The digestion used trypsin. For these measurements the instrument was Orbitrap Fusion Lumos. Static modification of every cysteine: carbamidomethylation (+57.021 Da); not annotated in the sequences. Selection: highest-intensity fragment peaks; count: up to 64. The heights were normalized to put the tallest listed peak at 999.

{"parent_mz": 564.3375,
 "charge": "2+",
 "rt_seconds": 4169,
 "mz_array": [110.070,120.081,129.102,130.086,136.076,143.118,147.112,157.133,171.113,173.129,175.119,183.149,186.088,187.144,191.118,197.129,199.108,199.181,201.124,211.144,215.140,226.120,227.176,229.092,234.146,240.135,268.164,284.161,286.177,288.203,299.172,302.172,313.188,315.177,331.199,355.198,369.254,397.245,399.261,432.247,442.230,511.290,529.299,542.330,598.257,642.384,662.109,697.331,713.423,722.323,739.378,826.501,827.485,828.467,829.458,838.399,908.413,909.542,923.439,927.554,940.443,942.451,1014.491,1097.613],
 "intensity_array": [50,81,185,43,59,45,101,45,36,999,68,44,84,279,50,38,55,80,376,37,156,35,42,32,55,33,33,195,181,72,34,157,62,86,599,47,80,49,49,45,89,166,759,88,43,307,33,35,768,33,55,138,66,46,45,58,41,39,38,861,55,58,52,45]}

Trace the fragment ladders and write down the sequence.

With m/z 564.3375 and charge 2+, the precursor has a neutral mass of 1126.660 Da.

y series (read from the C-terminus; start 19.018, water plus a proton):
y1 147.112: +128.094 = K
y2 234.146: +87.034 = S
y3 331.199: +97.053 = P
y4 432.247: +101.048 = T
y5 529.299: +97.052 = P
y6 642.384: +113.085 = L/I
y7 713.423: +71.039 = A
y8 826.501: +113.078 = L/I
y9 927.554: +101.053 = T
The last y ion falls 200.11 short of MH+, which corresponds to a gap consistent with L/I + S, or T + V

Starting from a proton (1.007), the b series reads from the N-terminus:
b2 201.124: +200.117 = a gap consistent with L/I + S, or T + V
b3 302.172: +101.048 = T

So far the sequence reads [gap 200.117]TLALPTPSK, with masses in place of the unread parts. Read L as L or I.

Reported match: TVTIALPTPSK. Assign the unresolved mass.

200.117: TV, 200.116 by calculation
Whole peptide: calculated 1126.660 Da, measured 1126.660.

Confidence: confident
Peak annotations: y1+ 147.112 | y2+ 234.146 | y3+ 331.199 | y4+ 432.247 | y5+ 529.299 | y6+ 642.384 | y7+ 713.423 | y8+ 826.501 | y9+ 927.554 | b2+ 201.124 | b3+ 302.172 | y1-H2O+ 129.102 | y1-NH3+ 130.086 | y3-H2O+ 313.188 | y5-H2O+ 511.290 | y9-H2O+ 909.542 | b3-H2O+ 284.161 | b4-H2O+ 397.245 | a2+ 173.129 | PT-CO internal 171.113 | LP-CO internal 183.149 | TI-CO internal 187.144 | TI-H2O internal 197.129 | PT internal 199.108 | LP internal 211.144 | TI internal 215.140 | TIA-H2O internal 268.164 | TIA internal 286.177 | TIAL internal 399.261